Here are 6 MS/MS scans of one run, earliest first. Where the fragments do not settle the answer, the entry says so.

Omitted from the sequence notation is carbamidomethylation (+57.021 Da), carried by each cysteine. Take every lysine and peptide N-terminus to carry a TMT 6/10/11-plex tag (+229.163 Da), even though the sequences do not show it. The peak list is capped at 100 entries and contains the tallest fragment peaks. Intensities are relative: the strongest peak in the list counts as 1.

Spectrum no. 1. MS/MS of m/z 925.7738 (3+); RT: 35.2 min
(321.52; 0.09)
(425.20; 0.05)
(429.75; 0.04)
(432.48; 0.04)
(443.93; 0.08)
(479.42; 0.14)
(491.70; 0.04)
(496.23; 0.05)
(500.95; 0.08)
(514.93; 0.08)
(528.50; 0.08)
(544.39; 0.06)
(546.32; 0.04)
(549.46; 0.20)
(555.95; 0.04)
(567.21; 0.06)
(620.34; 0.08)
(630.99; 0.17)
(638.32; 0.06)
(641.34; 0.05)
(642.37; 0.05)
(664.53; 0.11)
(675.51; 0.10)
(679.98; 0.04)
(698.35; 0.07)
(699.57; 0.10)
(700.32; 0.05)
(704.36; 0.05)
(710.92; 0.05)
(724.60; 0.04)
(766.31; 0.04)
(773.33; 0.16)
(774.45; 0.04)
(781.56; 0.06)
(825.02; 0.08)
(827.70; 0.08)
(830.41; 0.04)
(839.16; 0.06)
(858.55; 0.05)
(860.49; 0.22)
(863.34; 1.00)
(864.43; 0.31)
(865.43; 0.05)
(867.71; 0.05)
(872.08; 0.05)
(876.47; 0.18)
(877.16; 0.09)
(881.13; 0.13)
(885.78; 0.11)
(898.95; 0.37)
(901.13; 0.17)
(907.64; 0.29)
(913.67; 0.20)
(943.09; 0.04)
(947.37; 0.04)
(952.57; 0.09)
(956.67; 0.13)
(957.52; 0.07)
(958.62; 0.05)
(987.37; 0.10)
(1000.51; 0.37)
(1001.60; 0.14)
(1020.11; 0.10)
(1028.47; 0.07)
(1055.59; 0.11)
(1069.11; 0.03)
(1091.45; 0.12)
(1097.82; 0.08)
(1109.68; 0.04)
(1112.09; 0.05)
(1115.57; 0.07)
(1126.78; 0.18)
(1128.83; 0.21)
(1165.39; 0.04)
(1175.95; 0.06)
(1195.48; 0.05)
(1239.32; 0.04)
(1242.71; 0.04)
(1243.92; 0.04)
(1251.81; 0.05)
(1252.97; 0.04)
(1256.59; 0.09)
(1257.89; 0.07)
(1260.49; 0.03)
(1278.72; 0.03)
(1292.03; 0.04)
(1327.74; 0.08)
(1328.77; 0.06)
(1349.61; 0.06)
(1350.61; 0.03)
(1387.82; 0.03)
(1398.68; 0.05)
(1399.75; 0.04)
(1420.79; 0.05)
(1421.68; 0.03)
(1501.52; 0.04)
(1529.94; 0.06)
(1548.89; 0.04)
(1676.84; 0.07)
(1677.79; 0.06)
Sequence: TQSSAS(ph)LAASYAAQQHPQAAASYR selected as M+1 (fairly high); else TQSS(ph)ASLAASYAAQQHPQAAASYR selected as M+1 (very low)
Positional isomers that this scan does not fully resolve.
Assigned peaks (top candidate): y8+ (863.34); y9+ (1000.51); y8+ 13C (864.43); b16-H3PO4++ (907.64); y16++ (860.49); y10+ (1128.83); y5-H2O+ (549.46); b21-H3PO4++ or b9+ (1126.78); y4-NH3+ or b8-H3PO4++ (479.42); y9+ 13C (1001.60); b20-H3PO4++ (1091.45); y12++ (664.53); b8+ (1055.59); b18-H3PO4++ (1020.11); y19-H3PO4++ (987.37); b12-H3PO4++ (675.51); y18++ (952.57); y11+ (1256.59); y9++ (500.95); b8++ or b3-H2O+ (528.50); y15++ (825.02); y12+ (1327.74); b15-H3PO4+ (1676.84); b15-H3PO4++ (839.16); y6+ (638.32); y12+ 13C (1328.77); b15-H3PO4+ 13C (1677.79); y14++ (781.56); y3+ (425.20); b13-H3PO4+ (1420.79); y4+ (496.23); b23-H3PO4++ (1251.81); b5+ (704.36); y13+ (1398.68); b13-H3PO4++ (710.92); b14-H3PO4+ (1548.89); b12++ (724.60); b3+ (546.32); y7+ (766.31); y13+ 13C (1399.75); b13-H3PO4+ 13C (1421.68); b11-H3PO4+ (1278.72); b18++ (1069.11)

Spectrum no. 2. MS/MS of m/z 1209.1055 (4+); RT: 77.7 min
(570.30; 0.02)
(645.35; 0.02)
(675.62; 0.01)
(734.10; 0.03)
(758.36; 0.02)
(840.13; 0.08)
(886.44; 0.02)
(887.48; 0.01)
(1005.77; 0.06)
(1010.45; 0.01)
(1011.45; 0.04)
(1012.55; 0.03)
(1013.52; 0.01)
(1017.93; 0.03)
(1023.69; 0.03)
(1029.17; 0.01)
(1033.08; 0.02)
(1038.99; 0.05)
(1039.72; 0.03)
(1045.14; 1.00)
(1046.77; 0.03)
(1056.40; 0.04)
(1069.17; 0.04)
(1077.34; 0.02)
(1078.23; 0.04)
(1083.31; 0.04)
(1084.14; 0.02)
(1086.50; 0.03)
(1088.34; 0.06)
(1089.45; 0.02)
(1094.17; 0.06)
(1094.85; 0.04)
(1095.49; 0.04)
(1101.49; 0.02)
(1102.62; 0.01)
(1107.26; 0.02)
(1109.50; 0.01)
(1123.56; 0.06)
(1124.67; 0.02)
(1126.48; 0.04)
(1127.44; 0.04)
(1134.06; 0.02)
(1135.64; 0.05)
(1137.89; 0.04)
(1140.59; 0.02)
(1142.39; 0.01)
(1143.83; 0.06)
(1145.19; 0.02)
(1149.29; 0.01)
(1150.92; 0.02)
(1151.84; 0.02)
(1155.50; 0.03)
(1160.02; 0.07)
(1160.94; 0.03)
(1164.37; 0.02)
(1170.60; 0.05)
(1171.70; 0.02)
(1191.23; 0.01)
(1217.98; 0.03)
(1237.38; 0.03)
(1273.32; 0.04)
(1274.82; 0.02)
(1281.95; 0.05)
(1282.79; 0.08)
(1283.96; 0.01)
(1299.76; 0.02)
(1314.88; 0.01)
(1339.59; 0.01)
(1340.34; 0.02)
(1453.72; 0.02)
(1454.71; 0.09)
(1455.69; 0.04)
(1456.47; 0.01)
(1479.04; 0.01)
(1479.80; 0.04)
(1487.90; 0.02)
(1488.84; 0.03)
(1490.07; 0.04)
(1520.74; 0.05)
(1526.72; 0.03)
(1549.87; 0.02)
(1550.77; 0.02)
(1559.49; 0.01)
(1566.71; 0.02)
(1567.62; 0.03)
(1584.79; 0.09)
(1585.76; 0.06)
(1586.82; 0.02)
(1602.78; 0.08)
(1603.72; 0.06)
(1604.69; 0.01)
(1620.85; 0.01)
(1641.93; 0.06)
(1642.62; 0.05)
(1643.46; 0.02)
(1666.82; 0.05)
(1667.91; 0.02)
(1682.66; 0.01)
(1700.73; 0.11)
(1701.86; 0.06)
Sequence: SGSALLQSQS(ph)STEDPKDEPAELKPDSEDLSSQSSASK selected as M+1 (low); else SGSALLQSQSS(ph)TEDPKDEPAELKPDSEDLSSQSSASK selected as M+1 (very low); else SGSALLQS(ph)QSSTEDPKDEPAELKPDSEDLSSQSSASK selected as M+1 (very low); else SGSALLQSQSST(ph)EDPKDEPAELKPDSEDLSSQSSASK selected as M+1 (very low)
Positional isomers that this scan does not fully resolve.
Assigned peaks (top candidate): y23+++ (1045.14); b14+ (1700.73); y12+ (1454.71); b14-H3PO4+ (1602.78); b14+ 13C (1701.86); b14-H3PO4+ 13C (1603.72); y14+ (1666.82); b10-H3PO4+ (1170.60); y12+ 13C (1455.69); b17-H3PO4++ (1086.50); y14+ 13C (1667.91); b7+ (886.44); b10-H3PO4+ 13C (1171.70); b7+ 13C (887.48)

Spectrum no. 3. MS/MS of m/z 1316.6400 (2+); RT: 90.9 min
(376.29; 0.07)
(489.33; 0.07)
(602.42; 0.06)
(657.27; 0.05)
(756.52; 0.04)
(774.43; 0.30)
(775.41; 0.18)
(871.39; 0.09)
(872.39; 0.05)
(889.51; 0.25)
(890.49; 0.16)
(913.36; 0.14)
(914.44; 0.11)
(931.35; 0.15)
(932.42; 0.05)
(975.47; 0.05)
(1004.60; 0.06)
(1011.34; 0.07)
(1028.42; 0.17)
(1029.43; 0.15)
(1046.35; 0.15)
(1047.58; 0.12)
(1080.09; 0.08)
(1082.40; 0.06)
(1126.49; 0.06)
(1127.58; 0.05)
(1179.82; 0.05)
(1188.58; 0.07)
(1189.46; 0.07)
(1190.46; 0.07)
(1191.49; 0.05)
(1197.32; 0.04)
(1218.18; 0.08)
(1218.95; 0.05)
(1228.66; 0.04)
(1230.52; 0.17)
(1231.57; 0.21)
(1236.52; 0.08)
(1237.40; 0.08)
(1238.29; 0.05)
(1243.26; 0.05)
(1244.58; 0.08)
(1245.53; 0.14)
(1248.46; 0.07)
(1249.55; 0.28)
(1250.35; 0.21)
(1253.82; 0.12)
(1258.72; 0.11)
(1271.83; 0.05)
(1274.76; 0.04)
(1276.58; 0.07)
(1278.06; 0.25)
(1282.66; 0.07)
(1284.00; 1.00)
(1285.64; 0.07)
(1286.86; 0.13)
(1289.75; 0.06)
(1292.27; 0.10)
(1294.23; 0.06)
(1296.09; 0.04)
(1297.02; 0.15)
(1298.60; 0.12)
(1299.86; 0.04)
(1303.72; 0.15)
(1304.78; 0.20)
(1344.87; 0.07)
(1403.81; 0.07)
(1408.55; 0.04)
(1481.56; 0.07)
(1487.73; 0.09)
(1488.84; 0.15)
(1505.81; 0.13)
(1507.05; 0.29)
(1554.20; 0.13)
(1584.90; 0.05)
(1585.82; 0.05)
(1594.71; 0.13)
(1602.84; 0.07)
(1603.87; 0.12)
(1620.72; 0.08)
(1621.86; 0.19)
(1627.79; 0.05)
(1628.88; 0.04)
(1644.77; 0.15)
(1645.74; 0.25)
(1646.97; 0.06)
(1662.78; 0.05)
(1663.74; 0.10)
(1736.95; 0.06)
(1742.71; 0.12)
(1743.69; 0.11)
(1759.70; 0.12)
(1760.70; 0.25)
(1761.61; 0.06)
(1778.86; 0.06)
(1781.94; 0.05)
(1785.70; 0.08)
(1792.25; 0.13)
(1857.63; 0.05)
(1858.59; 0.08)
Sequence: RGTGQSDDS(ph)DIWDDTALIK selected as M+1 (medium); else RGTGQS(ph)DDSDIWDDTALIK selected as M+1 (very low); else RGT(ph)GQSDDSDIWDDTALIK selected as M+1 (very low)
Positional isomers that this scan does not fully resolve.
Assigned peaks (top candidate): y5+ (774.43); y6+ (889.51); y5+ 13C (775.41); b10-H3PO4+ (1230.52); b8-H2O+ (1028.42); y6+ 13C (890.49); b13-H3PO4+ (1644.77); b7+ (931.35); b8+ (1046.35); y9+ (1303.72); b7-H2O+ (913.36); b14-H3PO4+ (1759.70); b13+ (1742.71); b13+ 13C (1743.69); y11-H3PO4+ (1487.73); y6-H2O+ (871.39); b14+ 13C (1858.59); y9-H2O+ (1285.64); y2+ (489.33); y12-H3PO4+ (1602.84); y1+ (376.29); y7+ (1004.60); y3+ (602.42); b14+ (1857.63); b7+ 13C (932.42); y5-H2O+ (756.52)

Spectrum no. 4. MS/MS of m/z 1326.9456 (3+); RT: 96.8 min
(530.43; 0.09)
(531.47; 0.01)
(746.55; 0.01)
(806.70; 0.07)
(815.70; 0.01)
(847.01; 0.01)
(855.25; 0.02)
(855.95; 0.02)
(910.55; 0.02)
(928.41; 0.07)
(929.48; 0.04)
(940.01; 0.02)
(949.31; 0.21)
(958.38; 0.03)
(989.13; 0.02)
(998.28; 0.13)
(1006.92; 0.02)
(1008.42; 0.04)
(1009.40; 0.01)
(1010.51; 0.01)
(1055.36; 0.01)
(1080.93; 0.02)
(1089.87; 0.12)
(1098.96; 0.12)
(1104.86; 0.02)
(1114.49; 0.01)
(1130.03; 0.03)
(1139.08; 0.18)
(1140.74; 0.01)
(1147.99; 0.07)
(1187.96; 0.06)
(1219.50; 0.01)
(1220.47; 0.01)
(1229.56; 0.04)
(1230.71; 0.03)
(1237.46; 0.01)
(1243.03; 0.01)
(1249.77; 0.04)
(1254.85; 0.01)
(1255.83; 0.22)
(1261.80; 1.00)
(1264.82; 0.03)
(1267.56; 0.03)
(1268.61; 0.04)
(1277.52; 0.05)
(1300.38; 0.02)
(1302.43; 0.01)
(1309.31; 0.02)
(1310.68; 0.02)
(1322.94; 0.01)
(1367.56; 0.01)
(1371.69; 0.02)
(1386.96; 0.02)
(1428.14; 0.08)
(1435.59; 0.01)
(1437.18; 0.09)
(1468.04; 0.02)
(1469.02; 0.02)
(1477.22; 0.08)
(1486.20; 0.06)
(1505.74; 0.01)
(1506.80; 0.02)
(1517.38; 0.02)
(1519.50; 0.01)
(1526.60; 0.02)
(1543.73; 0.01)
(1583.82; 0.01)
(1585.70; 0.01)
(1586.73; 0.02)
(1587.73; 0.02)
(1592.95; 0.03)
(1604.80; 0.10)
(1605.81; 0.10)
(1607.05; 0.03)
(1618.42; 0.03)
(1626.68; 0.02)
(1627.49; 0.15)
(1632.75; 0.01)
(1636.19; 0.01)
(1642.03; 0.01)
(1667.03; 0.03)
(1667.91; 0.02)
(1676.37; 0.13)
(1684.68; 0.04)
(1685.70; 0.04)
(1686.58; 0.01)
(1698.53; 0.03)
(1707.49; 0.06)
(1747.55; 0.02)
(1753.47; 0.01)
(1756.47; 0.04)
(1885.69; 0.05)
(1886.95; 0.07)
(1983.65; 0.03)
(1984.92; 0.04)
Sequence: ASPITNDGEDEFVPS(ph)DGLDKDEYTFS(ph)PGK selected as M+1 (fairly high)
Assigned peaks: y18-H3PO4++ (1261.80); y13-H3PO4++ (949.31); y15++ (1139.08); y13++ (998.28); y15-H3PO4++ (1089.87); b13+ 13C (1605.81); b13+ (1604.80); y3+ (530.43); y10-H3PO4++ (806.70); b10+ (1229.56); b20-H3PO4++ (1264.82); y26-H3PO4++ (1698.53); y15-H2O++ (1130.03); b10+ 13C (1230.71); b13-H2O+ (1586.73); b13-H2O+ 13C (1587.73); y3+ 13C (531.47)

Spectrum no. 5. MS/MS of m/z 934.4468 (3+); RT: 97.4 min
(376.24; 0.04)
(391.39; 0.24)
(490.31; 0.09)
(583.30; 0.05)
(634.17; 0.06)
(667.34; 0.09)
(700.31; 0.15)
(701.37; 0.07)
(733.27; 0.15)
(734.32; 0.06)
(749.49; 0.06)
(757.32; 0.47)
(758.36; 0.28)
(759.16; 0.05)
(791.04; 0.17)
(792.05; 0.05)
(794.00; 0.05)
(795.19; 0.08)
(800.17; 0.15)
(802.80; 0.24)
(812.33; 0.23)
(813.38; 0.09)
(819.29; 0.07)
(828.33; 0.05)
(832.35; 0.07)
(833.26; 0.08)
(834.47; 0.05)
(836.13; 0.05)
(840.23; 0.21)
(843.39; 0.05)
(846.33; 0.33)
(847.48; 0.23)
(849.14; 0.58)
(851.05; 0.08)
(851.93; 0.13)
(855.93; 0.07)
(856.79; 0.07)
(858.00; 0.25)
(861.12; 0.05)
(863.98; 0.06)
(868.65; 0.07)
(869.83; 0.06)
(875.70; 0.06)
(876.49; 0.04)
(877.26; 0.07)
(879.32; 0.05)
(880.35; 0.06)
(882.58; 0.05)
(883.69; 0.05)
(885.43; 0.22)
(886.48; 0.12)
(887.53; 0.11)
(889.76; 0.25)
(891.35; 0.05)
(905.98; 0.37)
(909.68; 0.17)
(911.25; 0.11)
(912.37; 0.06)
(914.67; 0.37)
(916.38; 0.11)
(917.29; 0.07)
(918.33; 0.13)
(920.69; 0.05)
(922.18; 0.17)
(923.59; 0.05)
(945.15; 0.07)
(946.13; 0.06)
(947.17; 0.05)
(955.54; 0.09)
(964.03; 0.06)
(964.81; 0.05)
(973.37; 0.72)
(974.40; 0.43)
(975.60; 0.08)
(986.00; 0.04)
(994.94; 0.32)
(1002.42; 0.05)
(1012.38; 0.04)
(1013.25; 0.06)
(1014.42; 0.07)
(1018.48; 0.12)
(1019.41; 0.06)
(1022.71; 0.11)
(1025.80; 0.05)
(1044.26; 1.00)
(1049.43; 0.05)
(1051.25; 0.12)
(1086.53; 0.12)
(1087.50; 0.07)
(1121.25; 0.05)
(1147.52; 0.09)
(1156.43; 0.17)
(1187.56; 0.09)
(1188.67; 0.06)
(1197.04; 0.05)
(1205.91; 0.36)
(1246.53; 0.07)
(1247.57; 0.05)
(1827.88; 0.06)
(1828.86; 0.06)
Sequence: SMADVLGDGGNSS(ph)LTISEGPIVSER selected as M+1 (medium); else SMADVLGDGGNS(ph)SLTISEGPIVSER selected as M+1 (very low); else SMADVLGDGGN(deam)SS(ph)LTISEGPIVSER (very low)
Assigned peaks (top candidate): y9+ (973.37); b15-H2O++ (849.14); y7+ (757.32); y9+ 13C (974.40); b16++ (914.67); b22++ (1205.91); b6+ (846.33); b15++ (858.00); b6+ 13C (847.48); b7-H2O+ (885.43); b21++ or b22-H3PO4++ (1156.43); b5+ (733.27); y6+ (700.31); y10+ (1086.53); b8+ (1018.48); b19++ (1051.25); b18++ (1022.71); y4+ (490.31); b12++ (667.34); y11+ (1187.56); y6+ 13C (701.37); y10+ 13C (1087.50); b11+ (1246.53); b16+ (1827.88); b4+ (634.17); y11+ 13C (1188.67); b8+ 13C (1019.41); b16+ 13C (1828.86); b6-H2O+ (828.33); b11+ 13C (1247.57)

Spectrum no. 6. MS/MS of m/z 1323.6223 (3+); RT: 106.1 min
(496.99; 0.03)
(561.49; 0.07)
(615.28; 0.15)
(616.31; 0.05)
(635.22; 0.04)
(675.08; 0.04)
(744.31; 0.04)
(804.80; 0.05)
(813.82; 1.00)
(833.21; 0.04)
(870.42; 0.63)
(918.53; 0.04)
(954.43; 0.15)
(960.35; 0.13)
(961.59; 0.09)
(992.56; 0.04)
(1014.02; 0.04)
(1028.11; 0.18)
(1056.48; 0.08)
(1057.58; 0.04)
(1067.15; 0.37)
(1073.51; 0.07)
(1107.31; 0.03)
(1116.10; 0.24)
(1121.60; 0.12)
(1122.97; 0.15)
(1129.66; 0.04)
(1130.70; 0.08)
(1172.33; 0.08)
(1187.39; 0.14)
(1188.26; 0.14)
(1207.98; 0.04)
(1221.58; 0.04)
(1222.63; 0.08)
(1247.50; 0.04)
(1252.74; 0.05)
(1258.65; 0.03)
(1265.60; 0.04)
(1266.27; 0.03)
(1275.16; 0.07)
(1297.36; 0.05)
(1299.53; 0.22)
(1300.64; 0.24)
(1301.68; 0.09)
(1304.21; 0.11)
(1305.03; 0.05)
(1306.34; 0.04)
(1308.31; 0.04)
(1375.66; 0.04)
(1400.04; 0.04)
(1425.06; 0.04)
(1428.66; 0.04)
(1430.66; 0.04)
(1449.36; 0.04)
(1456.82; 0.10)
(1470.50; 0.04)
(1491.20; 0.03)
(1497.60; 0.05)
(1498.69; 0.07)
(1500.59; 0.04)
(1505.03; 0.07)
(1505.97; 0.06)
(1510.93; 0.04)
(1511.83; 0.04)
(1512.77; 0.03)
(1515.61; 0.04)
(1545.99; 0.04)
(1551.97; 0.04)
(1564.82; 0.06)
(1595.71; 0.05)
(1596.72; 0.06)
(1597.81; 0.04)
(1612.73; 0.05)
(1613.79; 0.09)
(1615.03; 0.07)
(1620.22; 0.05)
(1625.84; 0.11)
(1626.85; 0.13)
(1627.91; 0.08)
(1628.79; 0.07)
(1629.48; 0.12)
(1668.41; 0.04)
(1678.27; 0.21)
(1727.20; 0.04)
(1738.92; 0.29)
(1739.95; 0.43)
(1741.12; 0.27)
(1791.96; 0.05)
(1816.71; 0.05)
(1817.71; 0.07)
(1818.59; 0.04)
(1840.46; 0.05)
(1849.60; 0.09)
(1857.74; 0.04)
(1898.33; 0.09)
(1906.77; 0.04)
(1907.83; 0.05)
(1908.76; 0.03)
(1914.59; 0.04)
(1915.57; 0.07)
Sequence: LKYEEPEYDIPAFGFDS(ph)EPELSEEPVEDR selected as M+1 (high)
Assigned peaks: b9++ (813.82); b10++ (870.42); y18++ (1067.15); b10+ (1738.92); y11+ (1299.53); y5+ (615.28); b12++ (954.43); y20-H3PO4++ (1122.97); b16++ (1187.39); y8+ (960.35); b9+ 13C (1626.85); b5+ (1121.60); b9+ (1625.84); y20++ (1172.33); y16-H3PO4+ 13C (1817.71); y9+ (1073.51); y13+ 13C (1596.72); y13+ (1595.71); y5+ 13C (616.31); y16-H3PO4+ (1816.71); y13-H3PO4+ (1497.60); y6+ (744.31); b15++ (1129.66); y15+ (1857.74); b11++ (918.53); y12+ (1428.66); b8+ (1510.93); b4+ (992.56); b17-H3PO4++ (1221.58); b8+ 13C (1511.83)

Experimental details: Organism: Homo sapiens. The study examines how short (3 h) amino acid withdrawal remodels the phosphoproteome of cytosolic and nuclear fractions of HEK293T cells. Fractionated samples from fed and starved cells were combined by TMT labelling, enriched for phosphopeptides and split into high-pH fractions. Sample details: strain: HEK293T; material: cells; extract: phosphopeptide enrichment (Fe-NTA); fraction: 5. Protein cleavage by trypsin. MS2 spectra: CID, acquired on Orbitrap Fusion Lumos. Fragments were measured at unit resolution, so match them within 0.5 m/z.